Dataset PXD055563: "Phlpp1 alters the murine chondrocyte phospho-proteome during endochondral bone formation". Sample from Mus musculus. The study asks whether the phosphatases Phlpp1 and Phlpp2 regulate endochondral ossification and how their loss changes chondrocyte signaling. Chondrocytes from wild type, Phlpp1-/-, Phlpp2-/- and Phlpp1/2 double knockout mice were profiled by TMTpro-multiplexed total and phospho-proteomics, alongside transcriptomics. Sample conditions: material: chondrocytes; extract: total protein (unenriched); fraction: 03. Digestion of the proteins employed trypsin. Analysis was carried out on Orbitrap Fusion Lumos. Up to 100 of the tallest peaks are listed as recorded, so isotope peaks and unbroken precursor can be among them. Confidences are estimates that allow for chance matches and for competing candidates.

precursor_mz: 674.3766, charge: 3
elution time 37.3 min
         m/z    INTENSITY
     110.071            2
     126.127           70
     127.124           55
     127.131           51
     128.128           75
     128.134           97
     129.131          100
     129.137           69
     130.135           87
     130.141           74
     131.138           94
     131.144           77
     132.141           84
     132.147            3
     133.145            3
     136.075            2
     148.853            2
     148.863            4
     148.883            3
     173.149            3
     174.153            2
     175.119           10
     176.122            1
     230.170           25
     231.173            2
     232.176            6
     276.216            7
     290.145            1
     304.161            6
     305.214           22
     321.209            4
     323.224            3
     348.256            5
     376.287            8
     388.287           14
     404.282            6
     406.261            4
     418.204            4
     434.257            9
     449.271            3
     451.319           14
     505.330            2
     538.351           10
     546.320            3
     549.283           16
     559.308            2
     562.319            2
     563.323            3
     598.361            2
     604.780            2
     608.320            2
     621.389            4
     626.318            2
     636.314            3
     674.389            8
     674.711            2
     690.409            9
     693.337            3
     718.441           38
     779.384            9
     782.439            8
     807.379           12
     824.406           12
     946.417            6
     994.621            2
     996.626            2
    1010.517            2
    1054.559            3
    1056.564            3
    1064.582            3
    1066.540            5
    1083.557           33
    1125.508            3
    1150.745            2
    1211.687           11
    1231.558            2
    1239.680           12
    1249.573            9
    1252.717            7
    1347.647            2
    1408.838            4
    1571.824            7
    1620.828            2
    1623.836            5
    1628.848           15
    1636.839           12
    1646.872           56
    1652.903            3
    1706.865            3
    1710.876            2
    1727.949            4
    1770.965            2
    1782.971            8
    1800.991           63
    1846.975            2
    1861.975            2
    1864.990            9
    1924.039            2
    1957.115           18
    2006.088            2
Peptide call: (+304.21)-EDSGNK(+304.21)PM(+15.99)SK(+304.21)
Estimated confidence: very likely
Mods: a TMTpro tag on the N-terminus, a TMTpro tag on K6, oxidation on M8 and a TMTpro tag on K10
Monoisotopic mass: 2020.1081 Da
Precursor error: -0.1 ppm
Explained intensity: 71%
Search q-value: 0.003
Neutral mass: 2020.108 Da
Order not shown by the fragments: P7-M8
Fragment matches: [(451.319, "y1"), (538.351, "y2"), (782.439, "y4"), (434.257, "b1"), (549.283, "b2"), (636.314, "b3"), (693.337, "b4"), (807.379, "b5"), (1239.680, "b6"), (621.389, "y3-CH4SO"), (718.441, "y4-CH4SO"), (1150.745, "y5-CH4SO"), (1408.838, "y8-CH4SO"), (406.261, "a1"), (608.320, "a3"), (779.384, "a5"), (1211.687, "a6"), (305.214, "tag ion"), (126.127, "tag reporter"), (127.124, "tag reporter"), (127.131, "tag reporter"), (128.128, "tag reporter"), (128.134, "tag reporter"), (129.131, "tag reporter"), (129.137, "tag reporter"), (130.135, "tag reporter"), (130.141, "tag reporter"), (131.138, "tag reporter"), (131.144, "tag reporter"), (132.141, "tag reporter"), (132.147, "tag reporter"), (133.145, "tag reporter")]